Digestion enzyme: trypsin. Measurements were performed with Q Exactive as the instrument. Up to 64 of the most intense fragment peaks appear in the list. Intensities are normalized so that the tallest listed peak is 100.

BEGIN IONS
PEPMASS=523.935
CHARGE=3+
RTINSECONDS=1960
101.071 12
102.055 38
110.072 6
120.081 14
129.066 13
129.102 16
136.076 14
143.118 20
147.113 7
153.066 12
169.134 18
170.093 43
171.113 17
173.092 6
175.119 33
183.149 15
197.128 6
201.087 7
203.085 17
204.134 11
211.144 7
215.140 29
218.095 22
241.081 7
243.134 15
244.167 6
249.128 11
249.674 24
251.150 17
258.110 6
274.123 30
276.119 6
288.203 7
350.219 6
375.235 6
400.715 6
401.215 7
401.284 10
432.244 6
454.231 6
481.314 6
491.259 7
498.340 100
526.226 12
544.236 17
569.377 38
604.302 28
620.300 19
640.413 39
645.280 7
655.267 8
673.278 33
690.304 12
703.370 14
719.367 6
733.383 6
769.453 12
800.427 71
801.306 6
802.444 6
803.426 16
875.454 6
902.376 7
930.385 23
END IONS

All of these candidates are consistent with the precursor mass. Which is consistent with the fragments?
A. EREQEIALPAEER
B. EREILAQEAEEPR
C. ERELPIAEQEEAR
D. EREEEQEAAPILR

The answer is EREEEQEAAPILR, option D. Matching b and y ions: 1 for A, 2 for B, 1 for C and 11 for D.

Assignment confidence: 99%
Peaks accounted for: 175.119: y1 +R | 288.203: y2 +L | 401.284: y3 +I | 498.340: y4 +P | 249.674: y4(2+) | 569.377: y5 +A | 640.413: y6 +A | 769.453: y7 +E | 544.236: b4 | 673.278: b5 +E | 930.385: b7 +QE | 481.314: y4-17 | 526.226: b4-18 | 655.267: b5-18 | 102.055: a1 | 645.280: a5 | 101.071: imm(Q)